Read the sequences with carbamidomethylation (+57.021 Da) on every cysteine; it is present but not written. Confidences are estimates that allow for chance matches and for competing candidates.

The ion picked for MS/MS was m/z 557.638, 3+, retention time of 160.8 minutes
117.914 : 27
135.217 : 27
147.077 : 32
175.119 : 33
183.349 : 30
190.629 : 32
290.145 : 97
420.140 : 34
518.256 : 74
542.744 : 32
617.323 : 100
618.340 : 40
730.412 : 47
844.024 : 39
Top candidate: EILSQAEGLIVIDDR 90%
Modified residues: none
Share of listed intensity explained: 54%
Cleavages seen: 5 of 14
From protein: aspartate-semialdehyde dehydrogenase (LOC112282327, A0A7I3ZHY3)
Taxon: Physcomitrium patens
Stretches of unproven order: E1-L9, I12-D13
Matched peaks: 175.119 y1+ +R; 290.145 y2+ +D; 518.256 y4+ +ID; 617.323 y5+ +V; 730.412 y6+ +I

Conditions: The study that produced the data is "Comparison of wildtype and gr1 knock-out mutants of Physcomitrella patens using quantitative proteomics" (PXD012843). The material is from Physcomitrium patens. Recorded for this sample: material: protonema; treatment: low light; mixed genotypes: wild type background (plastid roGFP2 sensor line) and gr1 knockout. Enzyme used for proteolysis: trypsin. Acquired on Q Exactive with HCD.